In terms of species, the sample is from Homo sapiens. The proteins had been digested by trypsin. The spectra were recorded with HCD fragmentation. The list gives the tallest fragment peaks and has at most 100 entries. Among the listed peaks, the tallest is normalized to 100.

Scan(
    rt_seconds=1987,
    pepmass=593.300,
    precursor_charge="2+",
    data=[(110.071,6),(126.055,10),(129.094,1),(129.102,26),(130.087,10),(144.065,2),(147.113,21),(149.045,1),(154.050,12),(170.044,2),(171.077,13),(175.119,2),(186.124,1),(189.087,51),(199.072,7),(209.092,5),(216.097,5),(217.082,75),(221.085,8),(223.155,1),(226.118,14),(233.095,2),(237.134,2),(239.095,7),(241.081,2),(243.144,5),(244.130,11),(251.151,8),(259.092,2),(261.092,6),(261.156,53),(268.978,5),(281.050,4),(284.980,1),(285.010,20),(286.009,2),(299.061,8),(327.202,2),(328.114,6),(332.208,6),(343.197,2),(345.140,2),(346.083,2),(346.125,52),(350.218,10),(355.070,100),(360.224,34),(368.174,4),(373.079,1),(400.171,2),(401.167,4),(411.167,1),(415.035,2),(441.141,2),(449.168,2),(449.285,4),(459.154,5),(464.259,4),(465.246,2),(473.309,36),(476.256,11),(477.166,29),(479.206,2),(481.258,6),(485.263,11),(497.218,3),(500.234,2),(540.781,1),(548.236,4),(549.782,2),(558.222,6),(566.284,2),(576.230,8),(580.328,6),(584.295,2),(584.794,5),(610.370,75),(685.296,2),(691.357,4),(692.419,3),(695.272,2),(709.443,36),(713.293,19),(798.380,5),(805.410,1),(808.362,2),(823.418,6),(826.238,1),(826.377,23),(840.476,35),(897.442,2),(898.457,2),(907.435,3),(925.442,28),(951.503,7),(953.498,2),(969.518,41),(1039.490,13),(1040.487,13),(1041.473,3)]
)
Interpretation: SQ(deam)EMVHLVNK [firm]
Mods: deamidation on Q2
Formula: C50H84N14O17S
Explained intensity: 71%
Bond coverage: 9 of 9
From protein: CD44 antigen (CD44, P16070)
Position in protein: 706-715
Species: Homo sapiens
Measured neutral mass: 1184.585 Da
Residues whose order the peaks leave open: none
Assigned peaks:
mz,ion
217.08,b2+
610.37,y5+
261.16,y2+
346.13,b3+
189.09,a2+
969.52,y8+
473.31,y4+
840.48,y7+
360.22,y3+
477.17,b4+
925.44,b8+
129.10,y1-H2O+
826.38,b7+
147.11,y1+
713.29,b6+
1040.49,b9+ isotope
1039.49,b9+
485.26,y8++
476.26,y8-H2O++
244.13,y2-NH3+
130.09,y1-NH3+
350.22,int VHL
576.23,b5+
251.15,int HL
951.50,y8-H2O+
199.07,b2-H2O+
261.09,int EM
328.11,b3-H2O+
558.22,b5-H2O+
481.26,int MVHL
110.07,imm H
798.38,a7+
243.14,y2-H2O+
459.15,b4-H2O+
464.26,int HLVN
449.29,int VHLV
548.24,a5+
368.17,int MVH
907.44,b8-H2O+
497.22,int EMVH
685.30,a6+
237.13,int VH
584.30,p-H2O++
327.20,int LVN
233.10,int EM-CO
241.08,int Q(deam)E-H2O
549.78,y9++
449.17,a4+
343.20,y3-NH3+
259.09,int Q(deam)E
808.36,b7-H2O+
223.16,int HL-CO
540.78,y9-H2O++